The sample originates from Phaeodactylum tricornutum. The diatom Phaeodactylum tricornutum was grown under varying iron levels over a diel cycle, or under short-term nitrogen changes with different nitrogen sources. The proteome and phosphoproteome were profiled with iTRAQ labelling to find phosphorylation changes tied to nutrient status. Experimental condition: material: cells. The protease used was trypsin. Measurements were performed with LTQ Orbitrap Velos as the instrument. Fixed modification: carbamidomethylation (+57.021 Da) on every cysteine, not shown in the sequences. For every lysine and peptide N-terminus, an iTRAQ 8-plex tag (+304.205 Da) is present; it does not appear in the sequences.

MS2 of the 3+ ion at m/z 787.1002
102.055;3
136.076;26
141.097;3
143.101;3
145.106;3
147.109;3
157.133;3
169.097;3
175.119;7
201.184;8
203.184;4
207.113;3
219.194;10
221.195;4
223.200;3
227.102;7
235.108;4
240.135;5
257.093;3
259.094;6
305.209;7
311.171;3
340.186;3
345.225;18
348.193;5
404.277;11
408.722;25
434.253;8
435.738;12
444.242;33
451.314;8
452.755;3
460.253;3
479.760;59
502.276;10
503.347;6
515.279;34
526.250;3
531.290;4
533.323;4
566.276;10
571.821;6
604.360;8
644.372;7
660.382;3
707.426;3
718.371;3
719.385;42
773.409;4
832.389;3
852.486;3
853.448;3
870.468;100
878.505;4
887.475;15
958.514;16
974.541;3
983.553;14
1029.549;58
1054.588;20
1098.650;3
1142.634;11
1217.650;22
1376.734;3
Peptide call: EVADPAAAIYAIPELAN(deam)LGR, probability 0.99
Modifications: deamidation on N17
Calculated monoisotopic mass: 2358.2738 Da
Matched intensity: 60%
Backbone bonds with an ion: 17 of 19
Protein's organism: Phaeodactylum tricornutum
Order not shown by the fragments: P5-A6, L18-G19
Peak labels: 870.468 is y8, 1029.549 is b8, 719.385 is b4, 136.076 is imm(Y), 1217.650 is y11, 1054.588 is y10, 345.225 is y3, 958.514 is b7, 887.475 is b6, 983.553 is y9, 435.738 is y8^2, 1142.634 is b9, 434.253 is b1, 604.360 is b3, 644.372 is y6, 175.119 is y1, 227.102 is internal-PE, 240.135 is internal-PAA, 348.193 is internal-AIY, 531.290 is y5, 773.409 is y7, 235.108 is internal-YA, 533.323 is b2, 311.171 is internal-PAAA, 1376.734 is b11, 340.186 is internal-IPE, 526.250 is internal-PELAN(deam), 102.055 is imm(E), 853.448 is y8-NH3, 460.253 is y4, 169.097 is internal-PA, 207.113 is internal-YA-CO